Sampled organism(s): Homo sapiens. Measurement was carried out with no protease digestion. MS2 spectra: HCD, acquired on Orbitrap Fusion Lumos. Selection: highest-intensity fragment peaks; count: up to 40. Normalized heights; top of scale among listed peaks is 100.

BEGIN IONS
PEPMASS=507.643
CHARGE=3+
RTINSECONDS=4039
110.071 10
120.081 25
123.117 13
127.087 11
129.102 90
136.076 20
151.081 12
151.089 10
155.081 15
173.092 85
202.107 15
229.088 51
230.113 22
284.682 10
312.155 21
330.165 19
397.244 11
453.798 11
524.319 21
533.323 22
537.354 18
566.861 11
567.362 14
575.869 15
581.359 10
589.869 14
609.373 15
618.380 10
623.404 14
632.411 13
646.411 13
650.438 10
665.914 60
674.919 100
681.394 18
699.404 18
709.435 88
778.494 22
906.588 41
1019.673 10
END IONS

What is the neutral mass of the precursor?
1519.907 Da, i.e. (m/z − 1.00728) × 3.

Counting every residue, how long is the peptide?
A total of 14 residues.

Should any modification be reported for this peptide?
Nope.

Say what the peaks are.
155.081 = y2-H2O, 173.092 = y2, 230.113 = y3, 312.155 = b3-H2O, 330.165 = b3, 524.319 = b9-H2O^2+, 533.323 = b9^2+, 537.354 = int(PRILG), 589.869 = b10^2+, 646.411 = b11^2+, 665.914 = b12-H2O^2+, 674.919 = b12^2+, 681.394 = b6-H2O, 699.404 = b6, 709.435 = y7

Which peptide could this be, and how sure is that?
ESLIKQIPRILGPG [confident]

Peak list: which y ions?
y2, y3 and y7.

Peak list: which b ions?
b3, b6, b9, b10, b11 and b12.

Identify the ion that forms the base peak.
Ion: b12^2+. m/z: 674.919. Corresponds to the first 12 residues (ESLIKQIPRILG), charge 2+.